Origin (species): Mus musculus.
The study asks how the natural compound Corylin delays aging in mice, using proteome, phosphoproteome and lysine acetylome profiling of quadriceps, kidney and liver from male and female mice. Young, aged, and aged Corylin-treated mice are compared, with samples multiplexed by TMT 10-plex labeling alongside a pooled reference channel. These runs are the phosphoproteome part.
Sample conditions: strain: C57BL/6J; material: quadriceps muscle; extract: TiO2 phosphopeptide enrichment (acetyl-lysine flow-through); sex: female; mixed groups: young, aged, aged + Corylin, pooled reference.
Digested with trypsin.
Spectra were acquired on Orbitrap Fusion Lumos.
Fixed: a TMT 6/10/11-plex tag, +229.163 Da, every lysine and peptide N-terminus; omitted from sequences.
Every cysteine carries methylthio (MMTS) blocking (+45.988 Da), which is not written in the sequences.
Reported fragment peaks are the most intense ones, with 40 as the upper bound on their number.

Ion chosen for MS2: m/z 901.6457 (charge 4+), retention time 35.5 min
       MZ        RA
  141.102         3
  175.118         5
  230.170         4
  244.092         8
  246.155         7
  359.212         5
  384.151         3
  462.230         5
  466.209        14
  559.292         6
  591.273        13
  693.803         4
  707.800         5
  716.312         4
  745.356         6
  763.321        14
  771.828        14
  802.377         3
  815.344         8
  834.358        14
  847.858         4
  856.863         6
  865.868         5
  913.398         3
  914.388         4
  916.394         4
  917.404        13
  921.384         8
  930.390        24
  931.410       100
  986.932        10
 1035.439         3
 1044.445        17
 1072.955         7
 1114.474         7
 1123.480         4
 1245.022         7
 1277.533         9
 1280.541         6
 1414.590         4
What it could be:
* EAEGEGN(deam)TGSDHQSTELDGTQDAIPAGDESEAR 99%
Elemental formula: C140[13C]4H224N41[15N]O66; Calculated monoisotopic mass: 3602.5567 Da; Error: -0.8 ppm; Matched intensity: 94%; Bond coverage: 24 of 32; From protein: Isoform 2 of Sarcalumenin (Srl, Q7TQ48-1); Protein positions: 215-247; Order taken from the database: A2-E3, G4-E5, T8-D11, Q21-D22, G27-D28, S30-E31
Identified fragments: y1 at 175.118, y2 at 246.155, y4 at 462.230, y5 at 591.273, y7 at 763.321, y8 at 834.358, y9 at 931.410, y9++ at 466.209, b1 at 359.212, b3 at 559.292, b5 at 745.356, b6 at 802.377, b7 at 917.404, b11 at 1277.533, b12 at 1414.590, b12++ at 707.800, b13++ at 771.828, b14++ at 815.344, b15++ at 865.868, b16++ at 930.390, b17++ at 986.932, b18++ at 1044.445, b19++ at 1072.955, b20++ at 1123.480, b22++ at 1245.022, b23++ at 1280.541, y9-H2O at 913.398, y9-NH3 at 914.388, b15-H2O++ at 856.863, b16-H2O++ at 921.384, b18-H2O++ at 1035.439, b20-H2O++ at 1114.474, int QD at 244.092, whole tag at 230.170